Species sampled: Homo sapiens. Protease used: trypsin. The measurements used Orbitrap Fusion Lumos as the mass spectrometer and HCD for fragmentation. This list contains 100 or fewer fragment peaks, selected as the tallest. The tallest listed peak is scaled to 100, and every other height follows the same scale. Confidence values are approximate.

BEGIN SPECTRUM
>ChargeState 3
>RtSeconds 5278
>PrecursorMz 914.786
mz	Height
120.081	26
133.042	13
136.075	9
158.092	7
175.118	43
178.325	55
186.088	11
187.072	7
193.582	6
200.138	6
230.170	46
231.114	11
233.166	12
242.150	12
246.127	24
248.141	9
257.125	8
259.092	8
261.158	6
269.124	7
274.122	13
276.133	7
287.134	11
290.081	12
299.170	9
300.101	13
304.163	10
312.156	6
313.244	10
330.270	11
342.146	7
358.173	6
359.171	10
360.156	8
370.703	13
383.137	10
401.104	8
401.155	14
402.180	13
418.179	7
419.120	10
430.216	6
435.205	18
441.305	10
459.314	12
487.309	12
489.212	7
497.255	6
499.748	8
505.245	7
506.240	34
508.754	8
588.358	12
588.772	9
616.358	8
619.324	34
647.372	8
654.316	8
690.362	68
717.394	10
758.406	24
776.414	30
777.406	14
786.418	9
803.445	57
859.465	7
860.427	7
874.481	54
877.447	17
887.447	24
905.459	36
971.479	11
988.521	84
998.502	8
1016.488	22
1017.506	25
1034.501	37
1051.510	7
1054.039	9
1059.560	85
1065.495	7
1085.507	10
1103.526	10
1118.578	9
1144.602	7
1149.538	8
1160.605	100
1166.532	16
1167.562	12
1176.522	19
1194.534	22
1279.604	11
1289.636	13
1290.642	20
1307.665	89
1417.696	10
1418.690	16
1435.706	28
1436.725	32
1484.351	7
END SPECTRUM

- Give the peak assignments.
  175.118 (y1), 304.163 (y2), 435.205 (y3), 506.240 (y4), 619.324 (y5), 690.362 (y6), 803.445 (y7), 874.481 (y8), 988.521 (y9), 1059.560 (y10), 1160.605 (y11), 1307.665 (y12), 187.072 (b2), 776.414 (b5), 905.459 (b6), 1034.501 (b7), 1194.534 (b8), 654.316 (b9++), 158.092 (y1-NH3), 287.134 (y2-NH3), 418.179 (y3-NH3), 489.212 (y4-NH3), 786.418 (y7-NH3), 1290.642 (y12-NH3), 1418.690 (y13-NH3), 300.101 (b3-H2O), 401.155 (b4-H2O), 758.406 (b5-H2O), 887.447 (b6-H2O), 1016.488 (b7-H2O), 508.754 (b7-H2O++), 1176.522 (b8-H2O), 588.772 (b8-H2O++), 1166.532 (a8), 186.088 (int(AN)), 242.150 (int(LQ)), 246.127 (int(C[Carbamidomethyl]L-CO)), 248.141 (int(QF-CO)), 257.125 (int(ANA)), 259.092 (int(EE)), 274.122 (int(C[Carbamidomethyl]L)), 276.133 (int(QF)), 290.081 (int(EC[Carbamidomethyl])), 299.170 (int(NAL)), 358.173 (int(TANA)), 402.180 (int(C[Carbamidomethyl]LQ)), 419.120 (int(EEC[Carbamidomethyl])), 441.305 (int(TK[TMT6plex]-H2O)), 459.314 (int(TK[TMT6plex])), 487.309 (int(K[TMT6plex]E)), 588.358 (int(TK[TMT6plex]E)), 647.372 (int(GMTK[TMT6plex])), 717.394 (int(TK[TMT6plex]EE)), 120.081 (Imm-F), 133.042 (Imm-C(cam)), 230.170 (tag ion)

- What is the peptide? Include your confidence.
  EGMTK[TMT6plex]EEC[Carbamidomethyl]LQFTANALALAMER (almost certain, 99%)

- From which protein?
  Proteasome subunit beta type-6 (PSMB6, P28072), residues 179 to 200.

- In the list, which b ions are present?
  b2, b5, b6, b7, b8 and b9.

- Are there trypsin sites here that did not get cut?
  Missed sites: 1, after K5.